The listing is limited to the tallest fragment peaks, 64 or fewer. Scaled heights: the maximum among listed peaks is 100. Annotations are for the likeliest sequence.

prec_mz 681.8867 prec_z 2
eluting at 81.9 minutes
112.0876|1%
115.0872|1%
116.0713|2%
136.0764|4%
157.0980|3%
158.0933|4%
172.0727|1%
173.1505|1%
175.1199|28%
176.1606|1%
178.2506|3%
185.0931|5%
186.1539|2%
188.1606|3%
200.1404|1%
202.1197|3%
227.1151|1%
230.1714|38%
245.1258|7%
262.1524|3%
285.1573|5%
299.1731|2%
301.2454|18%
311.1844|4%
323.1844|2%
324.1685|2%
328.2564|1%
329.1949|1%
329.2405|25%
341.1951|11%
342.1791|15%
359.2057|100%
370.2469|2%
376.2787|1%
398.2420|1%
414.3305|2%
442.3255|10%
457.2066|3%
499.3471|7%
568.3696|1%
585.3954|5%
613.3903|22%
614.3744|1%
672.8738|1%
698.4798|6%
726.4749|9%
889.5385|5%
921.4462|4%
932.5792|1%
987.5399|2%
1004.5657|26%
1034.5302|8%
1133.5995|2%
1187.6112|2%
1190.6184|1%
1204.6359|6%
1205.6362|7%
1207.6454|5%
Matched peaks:
- 175.1199: y1
- 262.1524: y2
- 359.2057: y3
- 921.4462: y8
- 1034.5302: y9
- 329.2405: b1
- 442.3255: b2
- 499.3471: b3
- 613.3903: b4
- 726.4749: b5
- 889.5385: b6
- 1004.5657: b7
- 158.0933: y1-NH3
- 245.1258: y2-NH3
- 341.1951: y3-H2O
- 342.1791: y3-NH3
- 457.2066: y4-NH3
- 987.5399: b7-NH3
- 301.2454: a1
- 414.3305: a2
- 585.3954: a4
- 698.4798: a5
- 157.0980: internal-PS-CO
- 172.0727: internal-GN
- 185.0931: internal-PS
- 285.1573: internal-IGN
- 398.2420: internal-IGNI
- 112.0876: imm R-NH3
- 136.0764: imm Y
- 230.1714: cleaved tag
Best candidate: [+229.1629]-VIGNIYDPSR
Confidence in the match: very high, 99%
Mass error: +6.0 ppm; Intensity explained: 86%; Bonds covered: 9 of 9; Source protein: Anaerobic ribonucleoside-triphosphate reductase (Dhaf_0351, B8G1P5); Position in protein: 462-471; Taxon: Desulfitobacterium hafniense; Observed mass: 1361.759 Da

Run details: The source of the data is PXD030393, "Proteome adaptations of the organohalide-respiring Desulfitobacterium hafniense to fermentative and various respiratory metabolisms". Taxon: Desulfitobacterium hafniense DCB-2. Experimental condition: strain: DCB-2; material: cells; extract: OFF-Gel peptide fraction; fraction: 07. The peptides come from proteins digested with trypsin. Fragment spectra were generated by HCD and measured on Orbitrap Fusion Lumos.